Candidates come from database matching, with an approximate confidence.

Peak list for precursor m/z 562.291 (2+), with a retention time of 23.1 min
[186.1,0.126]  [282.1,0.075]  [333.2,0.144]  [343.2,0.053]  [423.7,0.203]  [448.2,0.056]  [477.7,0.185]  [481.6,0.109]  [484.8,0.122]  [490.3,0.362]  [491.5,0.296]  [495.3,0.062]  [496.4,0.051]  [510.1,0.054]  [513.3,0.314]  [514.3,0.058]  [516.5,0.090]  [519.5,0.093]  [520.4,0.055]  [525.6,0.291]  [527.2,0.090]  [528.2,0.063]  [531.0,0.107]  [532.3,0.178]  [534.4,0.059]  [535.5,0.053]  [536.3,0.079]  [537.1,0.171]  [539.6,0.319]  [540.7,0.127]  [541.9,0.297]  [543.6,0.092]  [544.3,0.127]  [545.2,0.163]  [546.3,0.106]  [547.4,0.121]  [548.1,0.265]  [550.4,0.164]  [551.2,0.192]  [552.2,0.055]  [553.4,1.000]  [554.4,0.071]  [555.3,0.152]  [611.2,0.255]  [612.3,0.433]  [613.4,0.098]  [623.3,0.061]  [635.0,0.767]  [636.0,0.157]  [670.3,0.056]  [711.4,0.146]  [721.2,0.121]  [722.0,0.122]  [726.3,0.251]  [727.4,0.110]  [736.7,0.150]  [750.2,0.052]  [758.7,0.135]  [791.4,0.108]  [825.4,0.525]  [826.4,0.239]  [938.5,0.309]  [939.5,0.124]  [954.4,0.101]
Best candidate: K[Carbamidomethyl]LVDYDSAR
Conf.: 70%
Other candidates: [Carbamidomethyl]-KLVDYDSAR [20%]
Localization is not certain.
Measured neutral mass: 1122.567 Da
Annotated peaks (top candidate):
282.1: b2-NH3
333.2: y3
448.2: y4
495.3: b4-H2O
513.3: b4
514.3: b4 13C
553.4: precursor-H2O++
611.2: y5
726.3: y6
727.4: y6 13C
791.4: b6
825.4: y7
826.4: y7 13C
938.5: y8
939.5: y8 13C

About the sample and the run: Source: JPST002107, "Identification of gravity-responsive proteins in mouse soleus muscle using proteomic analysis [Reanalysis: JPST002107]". The sample was sourced from Mus musculus. Conditions of this sample: strain: C57BL/6J; material: soleus muscle; treatment: hindlimb unloading. Digestion of the proteins employed trypsin. MS/MS acquired on LTQ Orbitrap Elite. Fragments were measured at unit resolution, so match them within 0.5 m/z.